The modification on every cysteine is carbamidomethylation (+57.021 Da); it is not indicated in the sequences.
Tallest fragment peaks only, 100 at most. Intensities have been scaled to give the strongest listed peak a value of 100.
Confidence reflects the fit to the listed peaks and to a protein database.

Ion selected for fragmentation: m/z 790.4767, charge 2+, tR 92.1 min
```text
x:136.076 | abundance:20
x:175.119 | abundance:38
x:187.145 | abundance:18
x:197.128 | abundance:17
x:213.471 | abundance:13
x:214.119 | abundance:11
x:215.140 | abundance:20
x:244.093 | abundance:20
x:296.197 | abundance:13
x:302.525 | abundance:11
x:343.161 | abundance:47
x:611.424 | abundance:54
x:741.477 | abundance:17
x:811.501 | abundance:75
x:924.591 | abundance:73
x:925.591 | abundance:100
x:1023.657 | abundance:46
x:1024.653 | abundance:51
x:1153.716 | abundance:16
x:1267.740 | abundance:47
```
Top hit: LTVNEVIAEPILIR
Assignment confidence: 0.90
Also possible: none
PTMs: none
Chemical formula: C72H126N18O21
Theoretical neutral mass: 1578.9345 Da
Precursor error: +2.8 ppm
Intensity explained: 68%
Backbone bonds with an ion: 6 of 13
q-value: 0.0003
Measured neutral mass: 1578.939 Da
Residues the ladder does not order: L1-T2, V3-E5, A8-E9, P10-I13
What each peak is:
175.12,y1
187.15,a2
197.13,b2-H2O
214.12,VN internal
215.14,b2
244.09,NE internal
296.20,b3-H2O
343.16,VNE internal
611.42,y5
811.50,y7
924.59,y8
1023.66,y9
1024.65,y9+i

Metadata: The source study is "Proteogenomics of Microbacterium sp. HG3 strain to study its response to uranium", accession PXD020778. The sample was prepared from Microbacterium sp. Sample details: strain: HG3. Protease used: trypsin. Data were collected on Q Exactive HF.